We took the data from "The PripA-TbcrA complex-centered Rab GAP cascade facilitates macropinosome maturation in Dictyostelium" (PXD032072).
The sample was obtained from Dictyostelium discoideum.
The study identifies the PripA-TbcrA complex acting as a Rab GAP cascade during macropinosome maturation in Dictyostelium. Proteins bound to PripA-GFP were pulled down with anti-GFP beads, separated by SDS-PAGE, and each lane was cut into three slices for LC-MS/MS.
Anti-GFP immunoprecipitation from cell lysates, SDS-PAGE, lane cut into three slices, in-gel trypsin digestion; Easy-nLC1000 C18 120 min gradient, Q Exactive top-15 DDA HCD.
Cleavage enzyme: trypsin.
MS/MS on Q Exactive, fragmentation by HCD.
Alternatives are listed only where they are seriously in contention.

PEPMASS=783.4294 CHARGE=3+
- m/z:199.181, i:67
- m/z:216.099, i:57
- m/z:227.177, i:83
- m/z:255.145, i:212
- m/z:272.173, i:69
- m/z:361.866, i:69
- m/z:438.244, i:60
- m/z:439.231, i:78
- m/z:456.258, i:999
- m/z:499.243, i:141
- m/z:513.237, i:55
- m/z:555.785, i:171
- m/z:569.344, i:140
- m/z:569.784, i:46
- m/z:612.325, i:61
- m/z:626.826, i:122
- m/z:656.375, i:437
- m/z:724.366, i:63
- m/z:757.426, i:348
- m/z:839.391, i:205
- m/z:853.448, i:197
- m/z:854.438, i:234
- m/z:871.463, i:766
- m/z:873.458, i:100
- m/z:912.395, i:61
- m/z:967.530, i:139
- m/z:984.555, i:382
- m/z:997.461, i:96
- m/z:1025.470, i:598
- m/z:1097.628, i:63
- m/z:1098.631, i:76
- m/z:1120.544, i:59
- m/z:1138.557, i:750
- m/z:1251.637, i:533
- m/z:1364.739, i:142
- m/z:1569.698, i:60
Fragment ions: [(272.173, "y2"), (456.258, "y4"), (569.344, "y5"), (656.375, "y6"), (757.426, "y7"), (871.463, "y8"), (984.555, "y9"), (1097.628, "y10"), (724.366, "b7"), (839.391, "b8"), (1025.470, "b9"), (513.237, "b9^2+"), (1138.557, "b10"), (569.784, "b10^2+"), (1251.637, "b11"), (1364.739, "b12"), (255.145, "y2-17"), (438.244, "y4-18"), (439.231, "y4-17"), (853.448, "y8-18"), (854.438, "y8-17"), (967.530, "y9-17"), (1120.544, "b10-18"), (199.181, "internal II-28"), (216.099, "internal NT"), (227.177, "internal II"), (1098.631, "y10 M+1")]
Rank 1: IGSESLHDWIILLNTSIPSPR
Probability correct: 0.99
Other contenders: none close
Mods: none
Elemental formula: C106H170N28O32
Monoisotopic mass: 2347.2536 Da
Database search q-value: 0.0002
Protein: Leucine-rich repeat-containing protein (DDB_G0293920, Q54B43)
Residues: 343-363
Observed mass: 2347.266 Da